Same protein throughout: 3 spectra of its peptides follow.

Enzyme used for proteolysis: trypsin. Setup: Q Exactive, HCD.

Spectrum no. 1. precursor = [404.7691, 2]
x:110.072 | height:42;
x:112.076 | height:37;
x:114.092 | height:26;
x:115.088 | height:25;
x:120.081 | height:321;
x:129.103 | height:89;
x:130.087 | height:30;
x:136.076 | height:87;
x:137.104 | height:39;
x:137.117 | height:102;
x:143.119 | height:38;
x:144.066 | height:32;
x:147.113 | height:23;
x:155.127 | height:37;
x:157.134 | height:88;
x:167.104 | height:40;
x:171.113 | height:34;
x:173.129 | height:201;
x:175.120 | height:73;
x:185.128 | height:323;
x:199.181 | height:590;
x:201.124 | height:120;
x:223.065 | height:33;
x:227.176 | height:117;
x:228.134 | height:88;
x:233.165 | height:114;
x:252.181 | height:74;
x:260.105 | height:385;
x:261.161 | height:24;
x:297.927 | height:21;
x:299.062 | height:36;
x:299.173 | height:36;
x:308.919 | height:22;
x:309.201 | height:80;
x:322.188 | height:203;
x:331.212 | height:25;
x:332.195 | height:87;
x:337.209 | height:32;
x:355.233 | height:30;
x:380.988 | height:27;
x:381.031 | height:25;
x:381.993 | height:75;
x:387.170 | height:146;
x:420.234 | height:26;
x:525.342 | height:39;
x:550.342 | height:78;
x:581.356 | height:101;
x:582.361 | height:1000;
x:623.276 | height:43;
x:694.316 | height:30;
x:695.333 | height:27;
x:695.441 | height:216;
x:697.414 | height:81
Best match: LLGGLAVR(+10.01)
Confidence: 98%
Also possible: n/a
Annotated peaks: y1 +R(+10.01) = 185.128; y3 +AV = 355.233; y6 +GGL = 582.361; y7 +L = 695.441; b2 +LL = 227.176; b6 = 525.342; a2 = 199.181; internal LG-28 = 143.119; internal LG = 171.113; internal LGG = 228.134; internal GGLA = 299.173

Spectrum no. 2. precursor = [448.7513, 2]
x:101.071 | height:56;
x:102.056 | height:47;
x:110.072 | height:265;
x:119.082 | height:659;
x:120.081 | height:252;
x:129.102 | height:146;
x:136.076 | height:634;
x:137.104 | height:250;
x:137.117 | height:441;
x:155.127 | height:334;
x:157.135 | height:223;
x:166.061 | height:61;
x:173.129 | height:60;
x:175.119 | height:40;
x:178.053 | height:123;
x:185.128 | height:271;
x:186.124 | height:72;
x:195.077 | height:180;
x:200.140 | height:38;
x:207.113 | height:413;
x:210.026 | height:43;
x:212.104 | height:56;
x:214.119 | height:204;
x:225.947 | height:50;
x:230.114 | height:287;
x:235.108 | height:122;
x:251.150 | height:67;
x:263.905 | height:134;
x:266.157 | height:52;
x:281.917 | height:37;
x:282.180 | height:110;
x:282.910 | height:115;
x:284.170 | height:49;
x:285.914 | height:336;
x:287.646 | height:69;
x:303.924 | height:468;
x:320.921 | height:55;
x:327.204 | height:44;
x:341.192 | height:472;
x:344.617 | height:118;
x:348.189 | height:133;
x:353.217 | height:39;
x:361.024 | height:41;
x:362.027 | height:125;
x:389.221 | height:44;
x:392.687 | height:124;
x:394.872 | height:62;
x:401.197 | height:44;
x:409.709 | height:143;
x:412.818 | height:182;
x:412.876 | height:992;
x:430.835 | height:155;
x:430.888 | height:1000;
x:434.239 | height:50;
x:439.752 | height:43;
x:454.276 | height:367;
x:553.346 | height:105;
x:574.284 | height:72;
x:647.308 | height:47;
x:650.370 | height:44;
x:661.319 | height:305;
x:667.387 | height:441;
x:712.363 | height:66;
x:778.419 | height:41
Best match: TQNVLGEK(+8.01)
Confidence: 99%
Also possible: n/a
Annotated peaks: y1 +K(+8.01) = 155.127; y2 +E = 284.170; y3 +G = 341.192; y4 +L = 454.276; y5 +V = 553.346; y6 +N = 667.387; b2 +TQ = 230.114; y1-18 = 137.117; y2-18 = 266.157; y7-17 = 778.419; y7-18(2+) = 389.221; b2-18 = 212.104; Imm-Q = 101.071; Imm-E = 102.056

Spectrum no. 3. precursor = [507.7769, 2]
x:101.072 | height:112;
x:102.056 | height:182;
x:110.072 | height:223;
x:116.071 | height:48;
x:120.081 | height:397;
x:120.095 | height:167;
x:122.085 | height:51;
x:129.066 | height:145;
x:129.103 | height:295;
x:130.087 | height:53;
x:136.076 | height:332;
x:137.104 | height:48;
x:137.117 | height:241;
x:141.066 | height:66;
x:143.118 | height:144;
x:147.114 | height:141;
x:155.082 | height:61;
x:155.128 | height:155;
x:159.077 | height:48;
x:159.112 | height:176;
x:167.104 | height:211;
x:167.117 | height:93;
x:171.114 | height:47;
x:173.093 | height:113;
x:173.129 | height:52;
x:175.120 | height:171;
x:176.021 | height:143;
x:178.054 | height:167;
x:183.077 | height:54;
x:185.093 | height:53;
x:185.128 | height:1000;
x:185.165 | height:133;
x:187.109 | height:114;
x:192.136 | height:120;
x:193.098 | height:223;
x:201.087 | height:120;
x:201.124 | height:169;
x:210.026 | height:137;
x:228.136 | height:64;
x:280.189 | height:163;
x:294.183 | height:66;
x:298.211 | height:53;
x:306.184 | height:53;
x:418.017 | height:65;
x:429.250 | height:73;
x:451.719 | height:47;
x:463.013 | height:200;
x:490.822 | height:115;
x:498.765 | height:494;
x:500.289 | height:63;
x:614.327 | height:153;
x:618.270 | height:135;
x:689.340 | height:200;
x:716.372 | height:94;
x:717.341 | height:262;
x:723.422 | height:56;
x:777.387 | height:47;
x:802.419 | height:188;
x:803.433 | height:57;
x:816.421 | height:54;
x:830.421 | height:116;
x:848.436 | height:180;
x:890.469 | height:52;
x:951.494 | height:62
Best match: R(+10.01)AC(+57.02)YGVLR(+10.01)
Confidence: 99%
Also possible: n/a
Annotated peaks: y1 +R(+10.01) = 185.128; y2 +L = 298.211; y6 = 777.387; y7 +A = 848.436; b5 = 618.270; b6 +V = 717.341; b7 +L = 830.421; y1-18 = 167.117; a6 = 689.340; parent-18(2+) = 498.765; Imm-Y = 136.076

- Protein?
  Small ribosomal subunit protein uS3 (RPS3, P23396, Homo sapiens).

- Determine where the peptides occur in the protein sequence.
  TQNVLGEK (55-62), LLGGLAVR (109-116), RACYGVLR (117-124).

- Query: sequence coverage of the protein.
  The peptides include 24 of the 243 residues of the protein (10%).